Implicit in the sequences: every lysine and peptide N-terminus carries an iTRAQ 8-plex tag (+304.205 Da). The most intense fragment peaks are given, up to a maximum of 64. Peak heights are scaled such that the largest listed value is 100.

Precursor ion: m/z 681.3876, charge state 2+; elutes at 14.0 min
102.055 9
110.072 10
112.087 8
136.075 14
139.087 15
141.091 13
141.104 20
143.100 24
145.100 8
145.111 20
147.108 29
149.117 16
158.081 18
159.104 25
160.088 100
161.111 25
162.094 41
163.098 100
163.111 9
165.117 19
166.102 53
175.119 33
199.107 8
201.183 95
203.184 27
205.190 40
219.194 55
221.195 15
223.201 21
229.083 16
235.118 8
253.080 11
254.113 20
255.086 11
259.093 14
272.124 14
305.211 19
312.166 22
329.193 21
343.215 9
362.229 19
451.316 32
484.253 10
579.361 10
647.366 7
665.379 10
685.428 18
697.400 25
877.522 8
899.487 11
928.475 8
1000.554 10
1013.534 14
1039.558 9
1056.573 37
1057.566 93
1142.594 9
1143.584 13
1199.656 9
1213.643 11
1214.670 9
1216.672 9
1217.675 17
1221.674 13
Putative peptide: GTTTPGLTPGR
How sure: 90%
Mods: only the fixed ones; Formula: C51[13C]7H100N17[15N]O19; Monoisotopic mass: 1360.7617 Da; Intensity explained: 13%; Bonds covered: 5 of 10
What each peak is: 112.087: Imm-R-NH3; 175.119: y1; 305.211: cleaved tag; 312.166: y3-NH3; 329.193: y3; 362.229: b1; 647.366: b4-H2O; 665.379: b4; 697.400: y7; 899.487: y9; 1000.554: y10

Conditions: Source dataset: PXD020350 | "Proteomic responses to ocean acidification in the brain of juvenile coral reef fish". The material is from Acanthochromis polyacanthus. Sample conditions: material: whole brain; time: juvenile, 5 weeks old; extract: protein, tryptic peptides, SCX fractionated; mixed channels: control and elevated CO2 (short-term, long-term, inter-generational) for sensitive and tolerant parental phenotypes. Proteins were digested with trypsin. Instrument used: Q Exactive HF.